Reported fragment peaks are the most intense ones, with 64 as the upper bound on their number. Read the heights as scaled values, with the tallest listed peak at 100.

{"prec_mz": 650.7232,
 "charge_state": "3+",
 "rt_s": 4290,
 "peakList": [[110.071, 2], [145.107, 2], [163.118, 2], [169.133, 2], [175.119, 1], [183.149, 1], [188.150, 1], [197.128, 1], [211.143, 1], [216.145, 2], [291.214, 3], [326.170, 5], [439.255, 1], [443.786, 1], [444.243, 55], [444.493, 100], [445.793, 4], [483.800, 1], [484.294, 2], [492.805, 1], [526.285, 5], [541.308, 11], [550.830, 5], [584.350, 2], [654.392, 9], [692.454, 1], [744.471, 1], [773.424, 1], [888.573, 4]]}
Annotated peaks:
y1 +K(itraq4): 291.214
y3 +K(itraq4)E: 692.454
y5 +PV: 888.573
y7++ +PD: 550.830
b1 +(itraq4)-A: 216.145
b4 +PLD: 541.308
b5 +I: 654.392
a1: 188.150
tag ion: 145.107
Sequence: (itraq4)-APLDIPVPDPVK(itraq4)EK(itraq4) (99%)
PTMs: an iTRAQ 4-plex tag on the N-terminus, an iTRAQ 4-plex tag on K12 and an iTRAQ 4-plex tag on K14
Chemical formula: C82[13C]9H152N19[15N]3O24
Calculated mass: 1949.1563 Da
Matched intensity: 17%
Cleavages seen: 7 of 13
Source protein: Proteasome activator complex subunit 1 (PSME1, Q06323)
Location: 59-72
Neutral mass: 1949.148 Da
Stretches of unproven order: P2-D4, P6-V7, P8-D9, P10-V11, K12-E13

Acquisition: Organism: Homo sapiens. Experimental condition: strain: HCT116; material: cells; health: colorectal cancer; itraq mix: metastatic clone (116, 117) vs non-metastatic parent clone (114, 115). Proteolytic enzyme: trypsin. Recorded on LTQ Orbitrap Velos.